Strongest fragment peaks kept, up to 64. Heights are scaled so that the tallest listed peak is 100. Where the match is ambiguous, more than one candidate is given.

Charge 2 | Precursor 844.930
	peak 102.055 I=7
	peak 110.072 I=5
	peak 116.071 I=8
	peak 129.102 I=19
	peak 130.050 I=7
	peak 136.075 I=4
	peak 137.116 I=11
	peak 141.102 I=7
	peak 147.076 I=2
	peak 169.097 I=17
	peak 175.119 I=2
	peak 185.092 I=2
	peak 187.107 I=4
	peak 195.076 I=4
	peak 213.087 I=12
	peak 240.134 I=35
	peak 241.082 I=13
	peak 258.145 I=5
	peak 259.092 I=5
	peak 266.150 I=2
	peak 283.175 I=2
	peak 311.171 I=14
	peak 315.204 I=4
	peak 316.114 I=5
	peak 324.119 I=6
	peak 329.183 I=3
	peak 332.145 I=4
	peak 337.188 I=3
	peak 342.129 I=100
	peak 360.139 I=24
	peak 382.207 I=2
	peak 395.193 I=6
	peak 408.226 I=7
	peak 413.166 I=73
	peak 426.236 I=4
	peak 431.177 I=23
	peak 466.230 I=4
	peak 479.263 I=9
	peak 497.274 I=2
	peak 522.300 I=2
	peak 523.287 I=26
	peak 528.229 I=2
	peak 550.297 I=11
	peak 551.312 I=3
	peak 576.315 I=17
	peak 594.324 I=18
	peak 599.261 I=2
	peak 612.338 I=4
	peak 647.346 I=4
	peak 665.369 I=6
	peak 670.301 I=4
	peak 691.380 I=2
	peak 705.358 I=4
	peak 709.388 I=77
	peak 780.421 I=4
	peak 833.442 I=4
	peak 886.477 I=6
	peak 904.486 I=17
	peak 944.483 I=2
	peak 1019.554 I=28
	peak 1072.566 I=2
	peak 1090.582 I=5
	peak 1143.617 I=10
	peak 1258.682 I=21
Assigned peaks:
102.055: a1
116.071: y1
130.050: b1
169.097: y2-H2O
187.107: y2
240.134: int. APA
241.082: b2-H2O
258.145: int. EK
259.092: b2
266.150: int. APP
311.171: int. APAA
315.204: y3
329.183: int. AEK
332.145: a3
337.188: int. PAAP
342.129: b3-H2O
360.139: b3
395.193: int. PPAE
408.226: int. PAAPA
413.166: b4-H2O
426.236: y9++
431.177: b4
479.263: int. PAAPAA
497.274: y5-H2O
523.287: int. PPAEK
528.229: b5
594.324: y6-H2O
599.261: b6
612.338: y6
665.369: y15++
670.301: b7
691.380: y7-H2O
709.388: y7
780.421: y8
833.442: y9-H2O
904.486: y10-H2O
1019.554: y11
1072.566: y12-H2O
1090.582: y12
1143.617: y13-H2O
1258.682: y14
Shortlist:
#1 (+42.01)-SETAPAAPAAAPPAEKAP: near certain
PTMs: acetylation on the N-terminus | Molecular formula: C74H117N19O26 | Monoisotopic mass: 1687.8417 Da | Intensity explained: 82% | Protein: Histone H1.2 (H1-2, P16403) | Precursor neutral mass: 1687.845 Da

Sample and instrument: The origin of the sample is Homo sapiens. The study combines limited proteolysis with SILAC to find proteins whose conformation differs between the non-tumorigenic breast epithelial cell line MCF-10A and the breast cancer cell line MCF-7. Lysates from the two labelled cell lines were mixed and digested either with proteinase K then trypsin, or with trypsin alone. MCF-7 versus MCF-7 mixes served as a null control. Conditions of this sample: strain: MCF-7; material: cell lysate; method: SILAC, Q Exactive; silac pair: MCF-7 vs MCF-7 control. Dissociation method: HCD.